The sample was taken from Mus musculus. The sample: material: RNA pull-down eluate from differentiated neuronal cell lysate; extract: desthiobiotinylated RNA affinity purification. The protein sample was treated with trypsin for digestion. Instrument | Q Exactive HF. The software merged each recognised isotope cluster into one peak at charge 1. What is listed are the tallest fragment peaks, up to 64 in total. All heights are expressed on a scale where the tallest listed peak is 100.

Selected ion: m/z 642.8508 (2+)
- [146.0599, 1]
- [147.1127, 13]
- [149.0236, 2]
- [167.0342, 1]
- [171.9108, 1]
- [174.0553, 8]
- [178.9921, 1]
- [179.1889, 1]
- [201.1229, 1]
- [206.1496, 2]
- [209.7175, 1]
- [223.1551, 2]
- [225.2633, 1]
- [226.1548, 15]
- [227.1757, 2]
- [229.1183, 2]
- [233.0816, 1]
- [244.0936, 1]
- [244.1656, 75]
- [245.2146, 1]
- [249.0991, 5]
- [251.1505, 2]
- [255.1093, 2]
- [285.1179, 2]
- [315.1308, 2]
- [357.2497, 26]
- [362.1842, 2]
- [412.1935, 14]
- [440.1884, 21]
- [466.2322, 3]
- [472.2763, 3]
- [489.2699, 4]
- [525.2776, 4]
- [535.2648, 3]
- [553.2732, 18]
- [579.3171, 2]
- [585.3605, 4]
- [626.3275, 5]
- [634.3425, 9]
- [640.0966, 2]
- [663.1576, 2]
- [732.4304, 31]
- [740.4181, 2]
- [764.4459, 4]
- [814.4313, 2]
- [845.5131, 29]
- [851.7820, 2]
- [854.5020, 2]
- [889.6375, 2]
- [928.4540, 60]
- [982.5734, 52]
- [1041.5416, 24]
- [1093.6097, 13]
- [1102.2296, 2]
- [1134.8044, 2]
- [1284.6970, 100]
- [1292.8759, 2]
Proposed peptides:
- SSQHLFLDLPK, high
Theoretical neutral mass: 1283.6874 Da | Precursor error: -0.3 ppm | Matched intensity: 88% | Bond coverage: 8 of 10 | Taxon: Mus musculus
Ion assignments:
mz,ion
147.11,y1
201.12,internal-LD-CO
223.16,internal-HL-CO
226.15,y2-H2O
229.12,internal-LD
244.17,y2
251.15,internal-HL
285.12,b3-H2O
357.25,y3
412.19,a4
440.19,b4
472.28,y4
489.27,internal-LFLD
525.28,a5
535.26,b5-H2O
553.27,b5
585.36,y5
634.34,parent-NH3++
732.43,y6
845.51,y7
928.45,b8
982.57,y8
1041.54,b9
1093.61,y9-NH3
1284.70,parent